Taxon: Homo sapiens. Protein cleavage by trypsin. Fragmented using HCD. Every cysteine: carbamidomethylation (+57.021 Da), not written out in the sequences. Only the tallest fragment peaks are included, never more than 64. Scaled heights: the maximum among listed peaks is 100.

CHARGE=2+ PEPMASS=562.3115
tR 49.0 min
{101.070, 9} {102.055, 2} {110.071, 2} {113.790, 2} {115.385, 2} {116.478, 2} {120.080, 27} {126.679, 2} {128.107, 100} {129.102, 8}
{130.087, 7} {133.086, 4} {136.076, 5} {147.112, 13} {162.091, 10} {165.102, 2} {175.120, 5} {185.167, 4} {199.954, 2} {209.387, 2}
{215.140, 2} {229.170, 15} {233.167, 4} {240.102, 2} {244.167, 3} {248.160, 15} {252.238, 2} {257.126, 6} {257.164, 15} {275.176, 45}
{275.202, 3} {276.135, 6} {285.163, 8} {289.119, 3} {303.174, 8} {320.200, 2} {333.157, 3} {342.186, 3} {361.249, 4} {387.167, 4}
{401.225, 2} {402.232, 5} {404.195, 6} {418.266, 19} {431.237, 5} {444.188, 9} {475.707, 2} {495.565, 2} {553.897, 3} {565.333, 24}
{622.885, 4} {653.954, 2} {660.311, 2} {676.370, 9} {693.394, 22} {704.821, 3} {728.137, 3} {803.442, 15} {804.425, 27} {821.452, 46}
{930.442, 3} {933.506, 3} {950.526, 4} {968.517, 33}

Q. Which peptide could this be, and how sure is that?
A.
- (ac)-LFQQFGLTK 99%

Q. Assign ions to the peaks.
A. 101.070 = imm. Q; 120.080 = imm. F; 128.107 = a1; 129.102 = y1-H2O; 130.087 = y1-NH3; 147.112 = y1; 215.140 = int(LT); 248.160 = y2; 257.126 = int(QQ); 275.176 = a2; 276.135 = int(FQ); 285.163 = b2-H2O; 303.174 = b2; 333.157 = int(QFG); 361.249 = y3; 402.232 = y7-H2O^2; 404.195 = int(FQQ); 418.266 = y4; 431.237 = b3; 565.333 = y5; 676.370 = y6-NH3; 693.394 = y6; 803.442 = y7-H2O; 804.425 = y7-NH3; 821.452 = y7; 950.526 = y8-H2O; 968.517 = y8

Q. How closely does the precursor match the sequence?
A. Computed m/z 562.3109, giving +1.0 ppm error.